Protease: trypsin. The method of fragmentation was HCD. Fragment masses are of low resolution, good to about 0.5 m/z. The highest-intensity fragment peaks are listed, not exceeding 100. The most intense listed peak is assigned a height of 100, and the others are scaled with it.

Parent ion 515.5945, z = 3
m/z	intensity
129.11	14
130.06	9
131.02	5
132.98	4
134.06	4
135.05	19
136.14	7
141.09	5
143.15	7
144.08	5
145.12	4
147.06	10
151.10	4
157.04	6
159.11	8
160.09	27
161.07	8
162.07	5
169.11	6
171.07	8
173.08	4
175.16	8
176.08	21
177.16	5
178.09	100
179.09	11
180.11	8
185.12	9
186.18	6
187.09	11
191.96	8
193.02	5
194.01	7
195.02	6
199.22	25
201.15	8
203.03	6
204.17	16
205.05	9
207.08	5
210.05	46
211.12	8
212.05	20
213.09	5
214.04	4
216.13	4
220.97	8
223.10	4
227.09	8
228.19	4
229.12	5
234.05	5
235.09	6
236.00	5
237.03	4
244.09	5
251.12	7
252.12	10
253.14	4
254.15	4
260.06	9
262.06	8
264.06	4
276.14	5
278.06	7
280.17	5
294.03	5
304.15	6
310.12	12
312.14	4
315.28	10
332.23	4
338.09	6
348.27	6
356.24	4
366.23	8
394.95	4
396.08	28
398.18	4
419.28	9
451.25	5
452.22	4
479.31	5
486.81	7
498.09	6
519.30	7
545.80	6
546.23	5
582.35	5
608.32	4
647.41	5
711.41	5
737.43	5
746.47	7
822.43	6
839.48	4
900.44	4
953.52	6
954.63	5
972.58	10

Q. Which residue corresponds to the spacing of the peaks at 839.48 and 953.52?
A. For a gap of 114.04, the match is asparagine (N), with residue mass 114.04.

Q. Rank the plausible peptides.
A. IIDLHNQEYSQGK
Certainty: 99%

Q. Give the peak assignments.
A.
- 129.11: y1-H2O
- 147.06: y1
- 187.09: y2-NH3
- 199.22: a2
- 204.17: y2
- 210.05: y4 2+
- 227.09: b2
- 332.23: y3
- 419.28: y4
- 582.35: y5
- 711.41: y6
- 839.48: y7
- 953.52: y8
- 954.63: y8 M+1

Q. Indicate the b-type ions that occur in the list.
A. b2.

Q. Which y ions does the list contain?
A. y1, y2, y3, y4, y5, y6, y7 and y8.

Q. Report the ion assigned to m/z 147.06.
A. The m/z 147.06 peak is y1, meaning the last residue (K), charge 1+.

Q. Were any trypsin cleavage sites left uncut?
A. None present.